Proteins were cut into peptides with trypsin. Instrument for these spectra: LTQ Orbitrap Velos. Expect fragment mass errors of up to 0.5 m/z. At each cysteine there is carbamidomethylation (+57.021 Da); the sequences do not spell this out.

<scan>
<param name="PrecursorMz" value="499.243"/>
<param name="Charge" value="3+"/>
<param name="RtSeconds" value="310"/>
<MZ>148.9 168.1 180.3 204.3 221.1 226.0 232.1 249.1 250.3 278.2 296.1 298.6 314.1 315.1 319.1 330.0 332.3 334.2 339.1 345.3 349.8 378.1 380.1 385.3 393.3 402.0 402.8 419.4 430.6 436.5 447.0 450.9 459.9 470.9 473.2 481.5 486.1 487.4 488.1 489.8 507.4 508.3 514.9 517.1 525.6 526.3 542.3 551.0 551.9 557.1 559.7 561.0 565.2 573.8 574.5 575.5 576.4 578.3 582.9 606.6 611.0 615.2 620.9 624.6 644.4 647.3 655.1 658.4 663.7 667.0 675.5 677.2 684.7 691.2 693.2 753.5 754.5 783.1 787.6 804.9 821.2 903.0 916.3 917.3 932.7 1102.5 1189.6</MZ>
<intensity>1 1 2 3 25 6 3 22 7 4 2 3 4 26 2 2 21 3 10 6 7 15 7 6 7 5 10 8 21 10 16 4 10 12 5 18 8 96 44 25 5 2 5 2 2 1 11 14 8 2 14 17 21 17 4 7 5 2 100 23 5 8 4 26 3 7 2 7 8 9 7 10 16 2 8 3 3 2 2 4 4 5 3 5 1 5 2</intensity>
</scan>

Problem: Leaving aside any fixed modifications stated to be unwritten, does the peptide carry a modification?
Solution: Yes. Modification list: cyclisation to pyroglutamate on the N-terminus.

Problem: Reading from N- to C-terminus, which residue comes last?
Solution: The residue is lysine (K).

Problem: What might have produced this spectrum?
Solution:
- [-17.0265]-QHEEANKTKDQGK - 90%

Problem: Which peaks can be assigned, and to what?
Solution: 221.1 = a2; 232.1 = b2-NH3; 249.1 = b2; 315.1 = y3-NH3; 332.3 = y3; 339.1 = y6++; 378.1 = b3; 402.8 = y7++; 447.0 = y4; 459.9 = y8++; 551.0 = y10-H2O++; 559.7 = y10++; 573.8 = b10-H2O++; 578.3 = b5; 582.9 = b10++; 624.6 = y11++; 675.5 = b12++